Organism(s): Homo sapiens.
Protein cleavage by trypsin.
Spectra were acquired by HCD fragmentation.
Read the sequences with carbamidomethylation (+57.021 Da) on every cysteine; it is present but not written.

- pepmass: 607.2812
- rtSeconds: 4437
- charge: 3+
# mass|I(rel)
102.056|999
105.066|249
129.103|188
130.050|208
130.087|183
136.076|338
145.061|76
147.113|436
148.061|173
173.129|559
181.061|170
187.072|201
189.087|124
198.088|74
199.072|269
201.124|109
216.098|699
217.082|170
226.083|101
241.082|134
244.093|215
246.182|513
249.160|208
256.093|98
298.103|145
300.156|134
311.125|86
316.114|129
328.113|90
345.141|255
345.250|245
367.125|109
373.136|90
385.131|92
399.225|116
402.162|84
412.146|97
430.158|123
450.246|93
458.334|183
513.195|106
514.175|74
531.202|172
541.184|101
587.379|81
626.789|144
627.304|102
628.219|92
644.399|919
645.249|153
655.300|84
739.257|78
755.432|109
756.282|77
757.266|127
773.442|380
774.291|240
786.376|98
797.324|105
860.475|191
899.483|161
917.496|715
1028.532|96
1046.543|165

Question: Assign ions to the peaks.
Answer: E immonium 102.06; y1-H2O 129.10; y1-NH3 130.09; int. GS 145.06; y1 147.11; y3^2 173.13; int. EG 187.07; int. SE-CO 189.09; b2-H2O 198.09; b2-NH3 199.07; b2 216.10; int. SE 217.08; int. EN-H2O 226.08; int. EN 244.09; y2 246.18; int. EGE-H2O 298.10; int. GEL 300.16; int. EGE 316.11; b3-NH3 328.11; b3 345.14; y3 345.25; int. ENE 373.14; int. GELV 399.23; b4 402.16; int. EGEN 430.16; y9-H2O^2 450.25; y4 458.33; b5-H2O 513.20; b5-NH3 514.18; b5 531.20; y5 587.38; b6-NH3 628.22; y6 644.40; b6 645.25; y7-H2O 755.43; b7-H2O 756.28; b7-NH3 757.27; y7 773.44; b7 774.29; y8 860.48; y9-H2O 899.48; y9 917.50; y10-H2O 1028.53; y10 1046.54

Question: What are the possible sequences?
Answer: SQEGENEEGSEGELVVK [secure]